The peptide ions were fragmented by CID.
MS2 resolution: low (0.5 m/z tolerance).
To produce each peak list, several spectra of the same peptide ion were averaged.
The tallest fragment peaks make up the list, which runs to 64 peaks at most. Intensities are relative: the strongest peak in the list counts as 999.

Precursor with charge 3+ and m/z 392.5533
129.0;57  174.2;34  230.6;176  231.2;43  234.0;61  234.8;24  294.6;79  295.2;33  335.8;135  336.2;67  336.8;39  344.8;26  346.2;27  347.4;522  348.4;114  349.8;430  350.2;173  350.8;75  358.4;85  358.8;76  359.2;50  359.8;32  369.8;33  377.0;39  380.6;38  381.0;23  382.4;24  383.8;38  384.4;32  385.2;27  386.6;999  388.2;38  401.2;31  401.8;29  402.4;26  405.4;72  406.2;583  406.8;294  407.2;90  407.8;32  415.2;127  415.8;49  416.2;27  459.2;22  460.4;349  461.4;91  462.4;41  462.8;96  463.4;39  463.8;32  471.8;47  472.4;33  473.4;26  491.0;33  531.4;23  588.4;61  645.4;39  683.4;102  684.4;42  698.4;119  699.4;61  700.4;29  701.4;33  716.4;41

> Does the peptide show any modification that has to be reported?
Yes - carbamidomethylation on C3.

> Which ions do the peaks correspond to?
y3 347.4
y4 460.4
y5 531.4
b6 645.4
b7 716.4
b8++ 415.2
b9++ 471.8
b7-H2O 698.4
b7-H2O++ 349.8
b8-H2O++ 406.2
b9-H2O++ 462.8
parent-H2O+++ 386.6
y4 isotope 461.4

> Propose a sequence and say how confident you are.
KIC[+57.0215]ADGALLSK (0.99)

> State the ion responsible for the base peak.
m/z 386.6 is assigned as parent-H2O+++, that is, the whole peptide after loss of water.